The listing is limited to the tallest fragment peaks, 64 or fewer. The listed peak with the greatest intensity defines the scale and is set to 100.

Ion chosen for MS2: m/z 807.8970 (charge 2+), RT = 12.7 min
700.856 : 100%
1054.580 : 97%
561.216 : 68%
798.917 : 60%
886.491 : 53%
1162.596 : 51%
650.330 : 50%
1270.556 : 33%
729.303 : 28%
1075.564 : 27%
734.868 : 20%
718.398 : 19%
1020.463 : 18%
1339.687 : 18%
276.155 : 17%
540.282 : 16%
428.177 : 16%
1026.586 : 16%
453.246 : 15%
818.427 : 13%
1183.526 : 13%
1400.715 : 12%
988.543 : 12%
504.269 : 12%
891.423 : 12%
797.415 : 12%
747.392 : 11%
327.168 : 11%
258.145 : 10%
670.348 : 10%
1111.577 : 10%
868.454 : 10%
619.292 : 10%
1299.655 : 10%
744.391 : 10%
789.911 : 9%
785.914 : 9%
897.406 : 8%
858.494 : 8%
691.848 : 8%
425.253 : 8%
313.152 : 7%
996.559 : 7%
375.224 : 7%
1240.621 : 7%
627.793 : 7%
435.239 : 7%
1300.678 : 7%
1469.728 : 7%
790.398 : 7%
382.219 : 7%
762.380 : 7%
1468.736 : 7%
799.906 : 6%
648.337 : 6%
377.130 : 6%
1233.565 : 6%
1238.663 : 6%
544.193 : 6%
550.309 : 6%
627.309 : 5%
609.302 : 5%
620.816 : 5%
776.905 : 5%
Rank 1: RPQPAPAPAPAPSQDD - fairly high
Modifications: none | Explained intensity: 32% | Bonds covered: 6 of 15 | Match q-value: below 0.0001 | From protein: Lipoprotein signal peptidase (lspA, Q1D5G3) | Location: 160-175 | Taxon: Myxococcus xanthus | Observed mass: 1613.779 Da | Residues the ladder does not order: R1-Q3, P4-A5, P6-A7, P8-A9, P10-A11, P12-S13, Q14-D16
Peak annotations:
int. PSQ: 313.152
y3: 377.130
b3: 382.219
int. PSQD: 428.177
b9-NH3++: 435.239
y5-NH3: 544.193
b5: 550.309
y5: 561.216
b7: 718.398
y7: 729.303
a9: 858.494
b9: 886.491
a11: 1026.586
b11: 1054.580
y13: 1233.565
b13: 1238.663

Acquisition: Biological source: Myxococcus xanthus DK 1622. Sample details: strain: DK1622 background; material: cells. Digestion protease: trypsin. MS/MS on Orbitrap Exploris 480, fragmentation by HCD.